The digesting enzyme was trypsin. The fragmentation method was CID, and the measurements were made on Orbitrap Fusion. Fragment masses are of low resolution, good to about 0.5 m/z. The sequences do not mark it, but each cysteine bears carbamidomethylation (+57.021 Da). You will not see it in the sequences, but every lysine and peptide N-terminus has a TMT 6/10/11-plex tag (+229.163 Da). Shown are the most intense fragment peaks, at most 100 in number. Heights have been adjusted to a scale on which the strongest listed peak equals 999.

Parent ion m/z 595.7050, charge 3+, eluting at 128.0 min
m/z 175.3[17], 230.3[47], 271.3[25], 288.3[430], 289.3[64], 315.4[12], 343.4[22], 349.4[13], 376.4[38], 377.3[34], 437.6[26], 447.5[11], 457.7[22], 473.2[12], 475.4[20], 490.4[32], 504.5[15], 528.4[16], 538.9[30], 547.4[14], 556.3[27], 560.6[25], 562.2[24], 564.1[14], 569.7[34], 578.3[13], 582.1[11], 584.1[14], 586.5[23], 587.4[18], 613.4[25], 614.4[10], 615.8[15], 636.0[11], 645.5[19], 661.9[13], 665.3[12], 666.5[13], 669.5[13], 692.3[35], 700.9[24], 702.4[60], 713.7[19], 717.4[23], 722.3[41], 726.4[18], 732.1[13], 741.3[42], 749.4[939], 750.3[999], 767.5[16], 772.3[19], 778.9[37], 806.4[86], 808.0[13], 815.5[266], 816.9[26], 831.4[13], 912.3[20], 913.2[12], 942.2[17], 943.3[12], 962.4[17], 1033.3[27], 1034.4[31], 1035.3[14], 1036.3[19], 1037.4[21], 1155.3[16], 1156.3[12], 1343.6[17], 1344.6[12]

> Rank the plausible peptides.
INVGIGEIKDIR
Probability: 0.99

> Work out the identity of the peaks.
749.4 -> b10 2+ | 288.3 -> y2 | 806.4 -> b11 2+ | 722.3 -> y11 2+ | 556.3 -> b3 | 613.4 -> b4 | 271.3 -> y2-NH3 | 343.4 -> b1 | 614.4 -> b4 13C

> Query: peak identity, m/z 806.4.
The m/z 806.4 peak is b11 2+, meaning the first 11 residues (INVGIGEIKDI), charge 2+.